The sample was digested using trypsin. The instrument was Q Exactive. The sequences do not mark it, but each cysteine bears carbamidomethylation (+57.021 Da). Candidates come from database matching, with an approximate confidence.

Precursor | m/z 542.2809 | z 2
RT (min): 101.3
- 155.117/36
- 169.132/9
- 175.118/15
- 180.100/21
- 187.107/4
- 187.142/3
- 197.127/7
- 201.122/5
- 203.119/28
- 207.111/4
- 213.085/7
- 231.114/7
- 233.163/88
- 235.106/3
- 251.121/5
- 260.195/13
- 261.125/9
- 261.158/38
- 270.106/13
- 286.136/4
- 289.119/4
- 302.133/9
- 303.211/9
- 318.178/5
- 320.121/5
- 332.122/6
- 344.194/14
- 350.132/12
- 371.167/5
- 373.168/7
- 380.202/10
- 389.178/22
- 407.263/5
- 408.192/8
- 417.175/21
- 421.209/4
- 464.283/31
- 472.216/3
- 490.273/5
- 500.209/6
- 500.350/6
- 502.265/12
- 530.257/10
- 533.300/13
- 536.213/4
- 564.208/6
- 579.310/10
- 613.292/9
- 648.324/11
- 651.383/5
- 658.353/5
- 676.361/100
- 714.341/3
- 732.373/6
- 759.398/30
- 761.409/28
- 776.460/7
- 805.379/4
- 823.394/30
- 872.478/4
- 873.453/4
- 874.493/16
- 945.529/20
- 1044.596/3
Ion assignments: int. PD at 213.09 | a2 at 233.16 | y2 at 260.20 | int. LM[Oxidation] at 261.13 | b2 at 261.16 | int. PDG at 270.11 | int. GFL at 318.18 | int. DGF at 320.12 | b3-64 at 344.19 | a3 at 380.20 | y3 at 407.26 | b3 at 408.19 | int. PDGF at 417.18 | y4 at 464.28 | int. PDGFL at 530.26 | y5 at 579.31 | b6-64 at 613.29 | y6-18 at 658.35 | y6 at 676.36 | y7-64 at 759.40 | y7-18 at 805.38 | y7 at 823.39 | y8-64 at 872.48
Peptide candidates:
- FLM[Oxidation]PDGFLK, high, 99%
Elemental formula: C52H78N10O13S
Calculated monoisotopic mass: 1082.5471 Da
Bonds covered: 6 of 8
Measured neutral mass: 1082.547 Da